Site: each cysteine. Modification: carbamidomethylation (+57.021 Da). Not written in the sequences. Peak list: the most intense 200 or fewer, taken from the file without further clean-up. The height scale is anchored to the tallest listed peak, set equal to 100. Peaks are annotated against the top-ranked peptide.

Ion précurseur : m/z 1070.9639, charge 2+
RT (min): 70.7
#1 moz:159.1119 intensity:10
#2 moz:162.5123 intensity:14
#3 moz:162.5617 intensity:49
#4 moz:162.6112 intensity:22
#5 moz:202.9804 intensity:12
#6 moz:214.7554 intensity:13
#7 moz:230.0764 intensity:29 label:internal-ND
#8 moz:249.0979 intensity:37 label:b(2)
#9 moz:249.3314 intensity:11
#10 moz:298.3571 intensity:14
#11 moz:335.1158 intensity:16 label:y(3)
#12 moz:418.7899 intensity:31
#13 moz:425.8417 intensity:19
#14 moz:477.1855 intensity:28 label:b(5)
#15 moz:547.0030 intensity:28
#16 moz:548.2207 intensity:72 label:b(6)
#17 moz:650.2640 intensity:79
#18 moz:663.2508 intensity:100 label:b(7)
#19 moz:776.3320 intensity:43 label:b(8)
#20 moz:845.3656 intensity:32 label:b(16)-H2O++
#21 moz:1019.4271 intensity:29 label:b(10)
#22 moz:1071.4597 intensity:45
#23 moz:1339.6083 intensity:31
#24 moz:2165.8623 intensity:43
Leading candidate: [Gln->pyro-Glu]-QHGGNADLENKVENMSVNDS (strong)
Molecular formula: C85H133N27O36S
Calculated monoisotopic mass: 2139.9127 Da
Matched intensity: 48%
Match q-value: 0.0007
Observed mass: 2139.913 Da
Order not fixed by the main ion series: Q1-H2, G3-N5, E9-N10, K11-V17, N18-S20

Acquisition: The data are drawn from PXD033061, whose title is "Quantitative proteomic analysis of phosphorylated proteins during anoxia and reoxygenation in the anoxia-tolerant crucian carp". The sample originates from Carassius carassius. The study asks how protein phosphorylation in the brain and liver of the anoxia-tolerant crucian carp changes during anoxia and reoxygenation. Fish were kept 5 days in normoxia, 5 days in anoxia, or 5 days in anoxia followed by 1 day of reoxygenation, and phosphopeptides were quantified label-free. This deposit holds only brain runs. The sample: material: brain; extract: phosphopeptides (TiO2 enrichment). Proteolytic enzyme: trypsin. Data acquired on Q Exactive.